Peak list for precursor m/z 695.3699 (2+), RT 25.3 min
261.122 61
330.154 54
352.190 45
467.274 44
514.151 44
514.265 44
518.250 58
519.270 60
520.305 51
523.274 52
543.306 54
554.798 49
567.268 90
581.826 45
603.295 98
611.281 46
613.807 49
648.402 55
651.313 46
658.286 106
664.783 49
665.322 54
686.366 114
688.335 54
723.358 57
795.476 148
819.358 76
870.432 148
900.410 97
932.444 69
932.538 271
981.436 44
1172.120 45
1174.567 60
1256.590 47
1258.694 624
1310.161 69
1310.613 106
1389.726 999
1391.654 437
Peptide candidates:
1. MPTQHFKPYLK	near certain
Mods: none
Calculated monoisotopic mass: 1388.7275 Da
Precursor mass error: -1.6 ppm
Share of listed intensity explained: 53%
Cleavages seen: 6 of 10
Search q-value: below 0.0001
Neutral mass: 1388.725 Da
Stretches of unproven order: P2-T3, P8-K11
Peak identities: 1389.726 (precursor); 1258.694 (y10); 932.538 (y7); 870.432 (b7); 795.476 (y6); 686.366 (precursor-H2O^2); 648.402 (y5); 330.154 (b3); 520.305 (y4); 613.807 (b10-NH3^2)

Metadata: The enzyme used for digestion was trypsin. Instrument: timsTOF Pro.